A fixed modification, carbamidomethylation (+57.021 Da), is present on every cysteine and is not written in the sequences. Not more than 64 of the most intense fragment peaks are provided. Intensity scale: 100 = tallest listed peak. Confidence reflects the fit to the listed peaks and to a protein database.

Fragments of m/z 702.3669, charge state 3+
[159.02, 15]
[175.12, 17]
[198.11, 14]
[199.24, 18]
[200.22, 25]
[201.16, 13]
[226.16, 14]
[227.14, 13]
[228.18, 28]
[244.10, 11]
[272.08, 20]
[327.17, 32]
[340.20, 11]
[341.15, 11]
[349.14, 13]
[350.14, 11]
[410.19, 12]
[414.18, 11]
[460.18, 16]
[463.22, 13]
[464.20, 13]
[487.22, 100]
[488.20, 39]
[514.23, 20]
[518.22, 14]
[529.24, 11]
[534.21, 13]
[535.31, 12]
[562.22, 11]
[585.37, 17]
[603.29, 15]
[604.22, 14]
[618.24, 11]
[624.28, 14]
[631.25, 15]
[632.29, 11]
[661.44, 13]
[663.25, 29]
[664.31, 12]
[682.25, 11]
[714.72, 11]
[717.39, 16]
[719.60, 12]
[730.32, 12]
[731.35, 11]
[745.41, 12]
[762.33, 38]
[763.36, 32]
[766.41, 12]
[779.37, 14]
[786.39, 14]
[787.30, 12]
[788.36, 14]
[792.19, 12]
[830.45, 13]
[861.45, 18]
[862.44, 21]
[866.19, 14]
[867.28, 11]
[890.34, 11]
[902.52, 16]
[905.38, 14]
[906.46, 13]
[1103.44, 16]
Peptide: NLVVYGENLNQVVEANTTK
Confidence in the match: 99%
Formula: C91H149N25O32; Mass error: -0.6 ppm; Share of listed intensity explained: 24%; Backbone bonds with an ion: 10 of 18; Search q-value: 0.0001; Species: Trichodesmium erythraeum; Residues the ladder does not order: N1-L2, V4-G6, E7-L9, N10-Q11, T17-K19
Matched peaks: y7 = 762.33; b3 = 327.17; y6 = 663.25; b2 = 228.18; y8 = 861.45; y3^2+ = 175.12; y10 = 1103.44; b14^2+ = 786.39; y5 = 534.21; y4 = 463.22; y3 = 349.14; y6 13C = 664.31; y13^2+ = 730.32

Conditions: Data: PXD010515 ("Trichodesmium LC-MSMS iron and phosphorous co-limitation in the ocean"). The sample is from Trichodesmium erythraeum IMS101. Sample conditions: strain: IMS101. Digestion of the proteins employed trypsin. For these measurements the instrument was Orbitrap Fusion. MS2 resolution: low (0.5 m/z tolerance).